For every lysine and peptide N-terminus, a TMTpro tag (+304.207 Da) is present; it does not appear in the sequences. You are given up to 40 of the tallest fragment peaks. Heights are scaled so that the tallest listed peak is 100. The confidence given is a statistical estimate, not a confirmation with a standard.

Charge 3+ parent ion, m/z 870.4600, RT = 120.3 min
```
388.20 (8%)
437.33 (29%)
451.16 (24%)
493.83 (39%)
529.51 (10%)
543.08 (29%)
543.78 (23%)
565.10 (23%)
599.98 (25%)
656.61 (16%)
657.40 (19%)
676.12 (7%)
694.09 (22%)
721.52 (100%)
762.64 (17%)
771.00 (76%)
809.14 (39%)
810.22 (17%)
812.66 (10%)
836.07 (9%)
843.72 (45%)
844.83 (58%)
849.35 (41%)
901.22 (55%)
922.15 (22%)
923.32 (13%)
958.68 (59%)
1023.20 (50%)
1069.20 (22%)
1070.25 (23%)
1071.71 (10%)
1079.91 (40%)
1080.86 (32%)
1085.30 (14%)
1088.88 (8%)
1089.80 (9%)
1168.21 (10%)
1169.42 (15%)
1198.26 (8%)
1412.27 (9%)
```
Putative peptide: ATGSHDLVLNEVM[+15.9949]LDENK - confident, 99%
Chemical formula: C99[13C]14H187N25[15N]4O38S
Calculated mass: 2608.3664 Da
Explained intensity: 76%
Cleavages seen: 12 of 17
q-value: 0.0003
Precursor neutral mass: 2608.358 Da
Stretches of unproven order: A1-D6
Interpreted peaks:
  451.16 y1
  565.10 y2
  694.09 y3
  809.14 y4
  922.15 y5
  1069.20 y6
  1168.21 y7
  762.64 y10^2
  812.66 y11^2
  437.33 b6^2
  493.83 b7^2
  1085.30 b8
  543.08 b8^2
  1198.26 b9
  599.98 b9^2
  656.61 b10^2
  721.52 b11^2
  771.00 b12^2
  844.83 b13^2
  901.22 b14^2
  958.68 b15^2
  1023.20 b16^2
  1079.91 b17^2
  676.12 y3-18
  810.22 y4 isotope
  923.32 y5 isotope

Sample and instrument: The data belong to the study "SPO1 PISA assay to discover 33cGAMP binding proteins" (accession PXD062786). The sample derives from Bacillus phage SPO1. Experimental condition: material: phage-infected cell lysate; extract: soluble protein after heat treatment (PISA); multiplexed conditions: buffer control, 3′3′-cGAMP 200 µM, 3′3′-cGG 200 µM; heat gradient 48–58 °C. Cleaved with trypsin. Recorded with CID fragmentation (instrument: Orbitrap Eclipse). Fragment m/z values are accurate only to about 0.5.